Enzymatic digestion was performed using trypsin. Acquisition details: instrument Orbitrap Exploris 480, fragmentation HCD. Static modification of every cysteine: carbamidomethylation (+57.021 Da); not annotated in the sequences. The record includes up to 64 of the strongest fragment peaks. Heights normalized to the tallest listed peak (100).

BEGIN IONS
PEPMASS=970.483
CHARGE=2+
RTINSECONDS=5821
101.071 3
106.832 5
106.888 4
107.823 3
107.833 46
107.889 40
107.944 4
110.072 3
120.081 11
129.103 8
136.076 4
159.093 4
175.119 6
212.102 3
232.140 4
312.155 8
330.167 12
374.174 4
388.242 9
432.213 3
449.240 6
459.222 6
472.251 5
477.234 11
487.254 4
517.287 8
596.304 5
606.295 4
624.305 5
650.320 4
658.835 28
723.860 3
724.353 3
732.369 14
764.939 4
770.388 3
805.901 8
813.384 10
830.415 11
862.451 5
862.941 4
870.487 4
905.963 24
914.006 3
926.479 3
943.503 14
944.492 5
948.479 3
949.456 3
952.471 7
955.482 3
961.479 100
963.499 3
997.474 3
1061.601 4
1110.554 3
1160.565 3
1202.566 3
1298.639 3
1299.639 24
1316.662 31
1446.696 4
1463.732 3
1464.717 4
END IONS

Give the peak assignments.
mz,ion
961.479,precursor-H2O 2+
1316.662,y11
658.835,y11 2+
1299.639,y11-NH3
905.963,y15 2+
943.503,y8
732.369,y12 2+
330.167,b3
830.415,y7
120.081,Imm-F
477.234,b4
813.384,y7-NH3
388.242,y3
517.287,y4
805.901,y13 2+
312.155,b3-H2O
449.240,a4
175.119,y1
459.222,b4-H2O
472.251,y8 2+
862.451,y14 2+
624.305,b5
374.174,int(PFE)
232.140,y2
606.295,b5-H2O
1446.696,y12-NH3
487.254,int(PFEL)
650.320,y11-NH3 2+
1463.732,y12
1110.554,b9
926.479,y8-NH3
1298.639,y11-H2O
997.474,b8
723.860,y12-NH3 2+

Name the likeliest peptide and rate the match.
ESLFFPFELPSEERGR
Estimated probability: 99%

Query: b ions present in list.
b3, b4, b5, b8 and b9.

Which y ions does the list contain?
y1, y2, y3, y4, y7, y8, y11, y12, y13, y14 and y15.

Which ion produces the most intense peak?
It is precursor-H2O 2+ at m/z 961.479: the whole peptide after loss of water.